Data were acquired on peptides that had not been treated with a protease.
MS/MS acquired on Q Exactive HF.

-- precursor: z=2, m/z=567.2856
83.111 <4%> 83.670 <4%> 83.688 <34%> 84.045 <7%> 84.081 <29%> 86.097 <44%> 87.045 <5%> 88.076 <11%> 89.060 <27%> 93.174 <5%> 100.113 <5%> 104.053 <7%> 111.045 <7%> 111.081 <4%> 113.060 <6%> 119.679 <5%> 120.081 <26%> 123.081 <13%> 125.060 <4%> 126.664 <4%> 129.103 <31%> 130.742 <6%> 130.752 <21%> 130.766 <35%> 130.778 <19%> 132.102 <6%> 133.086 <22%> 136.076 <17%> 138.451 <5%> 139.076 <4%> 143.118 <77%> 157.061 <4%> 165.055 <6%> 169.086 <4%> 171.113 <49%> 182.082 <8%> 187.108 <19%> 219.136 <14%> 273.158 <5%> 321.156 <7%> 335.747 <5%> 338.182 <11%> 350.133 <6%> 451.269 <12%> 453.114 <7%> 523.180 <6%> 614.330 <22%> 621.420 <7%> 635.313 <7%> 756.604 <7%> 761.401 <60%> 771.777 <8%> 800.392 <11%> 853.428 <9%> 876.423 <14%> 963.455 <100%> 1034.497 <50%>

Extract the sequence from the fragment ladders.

In neutral form, the 2+ precursor at m/z 567.2856 has a mass of 1132.557 Da.

In the y series, reading runs from the C-terminus and begins at water plus a proton (19.018):
y1 182.082: +163.064 = Y
y2 338.182: +156.100 = R
y3 451.269: +113.087 = L/I
y4 614.330: +163.061 = Y
y5 761.401: +147.071 = F
y6 876.423: +115.022 = D
y7 963.455: +87.032 = S
y8 1034.497: +71.042 = A
The last y ion falls 99.07 short of MH+, which corresponds to V

The matched sequence, VASDFYLRY, has a theoretical mass of 1132.555 Da. These steps cannot tell L from I.

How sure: very strong, 99%
What each peak is:
| m/z | ion |
|---|---|
| 86.097 | imm(L/I) |
| 120.081 | imm(F) |
| 136.076 | imm(Y) |
| 143.118 | a2 |
| 171.113 | b2 |
| 182.082 | y1 |
| 321.156 | y2-NH3 |
| 338.182 | y2 |
| 350.133 | int. SDF |
| 451.269 | y3 |
| 614.330 | y4 |
| 761.401 | y5 |
| 876.423 | y6 |
| 963.455 | y7 |
| 1034.497 | y8 |